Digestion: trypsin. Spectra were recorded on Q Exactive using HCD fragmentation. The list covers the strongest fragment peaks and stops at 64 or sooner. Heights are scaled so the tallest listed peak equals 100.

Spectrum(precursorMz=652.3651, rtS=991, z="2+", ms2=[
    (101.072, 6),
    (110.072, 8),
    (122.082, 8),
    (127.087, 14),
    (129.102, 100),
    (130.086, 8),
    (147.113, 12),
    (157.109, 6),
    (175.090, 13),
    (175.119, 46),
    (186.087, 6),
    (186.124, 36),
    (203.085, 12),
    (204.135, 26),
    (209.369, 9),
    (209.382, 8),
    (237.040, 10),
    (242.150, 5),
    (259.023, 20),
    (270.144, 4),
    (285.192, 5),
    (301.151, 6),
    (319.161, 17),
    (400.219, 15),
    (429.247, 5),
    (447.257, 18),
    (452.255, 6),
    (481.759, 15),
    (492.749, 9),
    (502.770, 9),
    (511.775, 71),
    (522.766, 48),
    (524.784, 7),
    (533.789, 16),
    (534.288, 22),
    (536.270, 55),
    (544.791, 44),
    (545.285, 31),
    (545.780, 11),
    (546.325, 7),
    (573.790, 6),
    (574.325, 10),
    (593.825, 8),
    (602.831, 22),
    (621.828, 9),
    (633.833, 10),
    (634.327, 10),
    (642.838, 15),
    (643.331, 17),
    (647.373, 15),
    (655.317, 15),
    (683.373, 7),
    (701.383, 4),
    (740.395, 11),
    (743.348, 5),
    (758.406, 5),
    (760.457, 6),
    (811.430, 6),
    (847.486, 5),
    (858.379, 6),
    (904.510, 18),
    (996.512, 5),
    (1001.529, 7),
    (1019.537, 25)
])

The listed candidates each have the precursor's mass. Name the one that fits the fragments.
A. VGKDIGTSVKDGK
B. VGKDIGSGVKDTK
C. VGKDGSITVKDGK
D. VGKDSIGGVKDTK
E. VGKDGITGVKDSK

Option C: VGKDGSITVKDGK.

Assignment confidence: confident
Explained peaks:
y1 147.113
y2 204.135
y3 319.161
y4 447.257
y5 546.325
y6 647.373
y7 760.457
y8 847.486
y9 904.510
y10 1019.537
y11(2+) 574.325
y12(2+) 602.831
b3 285.192
b4 400.219
b8 758.406
y1-NH3 130.086
y2-H2O 186.124
y3-H2O 301.151
y4-H2O 429.247
y10-H2O 1001.529
y12-H2O(2+) 593.825
b8-H2O 740.395
a2 129.102